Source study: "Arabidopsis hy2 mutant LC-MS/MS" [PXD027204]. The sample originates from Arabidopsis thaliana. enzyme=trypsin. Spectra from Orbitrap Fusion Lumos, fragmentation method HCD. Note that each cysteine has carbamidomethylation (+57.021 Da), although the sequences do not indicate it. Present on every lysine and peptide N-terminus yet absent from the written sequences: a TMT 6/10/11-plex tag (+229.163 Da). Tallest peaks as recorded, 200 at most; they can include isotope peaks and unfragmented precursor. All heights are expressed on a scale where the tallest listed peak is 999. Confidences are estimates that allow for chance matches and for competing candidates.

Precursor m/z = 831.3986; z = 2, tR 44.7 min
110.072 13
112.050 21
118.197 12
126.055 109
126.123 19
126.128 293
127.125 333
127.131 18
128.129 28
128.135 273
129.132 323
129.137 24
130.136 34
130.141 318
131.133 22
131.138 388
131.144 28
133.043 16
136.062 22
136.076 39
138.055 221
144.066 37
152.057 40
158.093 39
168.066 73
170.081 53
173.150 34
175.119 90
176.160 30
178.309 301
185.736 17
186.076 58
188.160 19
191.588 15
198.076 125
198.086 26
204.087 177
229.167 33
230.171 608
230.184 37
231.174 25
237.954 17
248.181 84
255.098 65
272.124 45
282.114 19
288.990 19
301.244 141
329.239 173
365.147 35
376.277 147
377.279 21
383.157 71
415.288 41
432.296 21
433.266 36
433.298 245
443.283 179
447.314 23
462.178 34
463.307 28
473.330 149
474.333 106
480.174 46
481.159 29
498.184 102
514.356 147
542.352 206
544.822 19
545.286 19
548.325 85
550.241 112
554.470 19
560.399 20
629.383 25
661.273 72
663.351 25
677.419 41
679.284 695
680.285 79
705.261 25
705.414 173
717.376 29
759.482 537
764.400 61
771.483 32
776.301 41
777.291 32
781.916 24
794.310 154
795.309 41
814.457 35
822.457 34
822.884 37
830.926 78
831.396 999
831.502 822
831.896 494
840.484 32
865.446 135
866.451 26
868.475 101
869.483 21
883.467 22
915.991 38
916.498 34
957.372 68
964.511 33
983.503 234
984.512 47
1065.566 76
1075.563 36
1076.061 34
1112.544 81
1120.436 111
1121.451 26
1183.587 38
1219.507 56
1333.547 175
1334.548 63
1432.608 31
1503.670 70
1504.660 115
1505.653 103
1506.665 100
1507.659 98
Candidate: VNVYYN[Deamidated]EASCGR - 0.99
Modified residues: deamidation on N6 | Formula: C68[13C]4H109N18[15N]O24S | Calculated monoisotopic mass: 1660.7718 Da | Error: +6.5 ppm | Intensity explained: 58% | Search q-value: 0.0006 | Observed mass: 1660.783 Da | Order not shown by the fragments: S9-G11
Fragment matches: reporter 126.123, reporter 126.128, reporter 127.125, reporter 127.131, reporter 128.129, reporter 128.135, reporter 129.132, reporter 129.137, reporter 130.136, reporter 130.141, reporter 131.133, reporter 131.138, reporter 131.144, immonium C(cam) 133.043, immonium Y 136.076, y1-NH3 158.093, y1 175.119, whole tag 230.171, whole tag iso1 231.174, a1 301.244, b1 329.239, a2 415.288, b2 443.283, y4-NH3 462.178, a3 514.356, b3 542.352, y5 550.241, y6-H2O 661.273, a4 677.419, y6 679.284, y6 iso1 680.285, b4 705.414, y7-H2O 776.301, y7-NH3 777.291, y7 794.310, y7 iso1 795.309, precursor-NH3++ 822.884, precursor++ 831.396, precursor++ iso1 831.896, a5 840.484, b5 868.475, b5 iso1 869.483, y8 957.372, b6 983.503, b6 iso1 984.512, b7 1112.544, y9 1120.436, b8 1183.587, y10 1219.507, y11 1333.547, y11 iso1 1334.548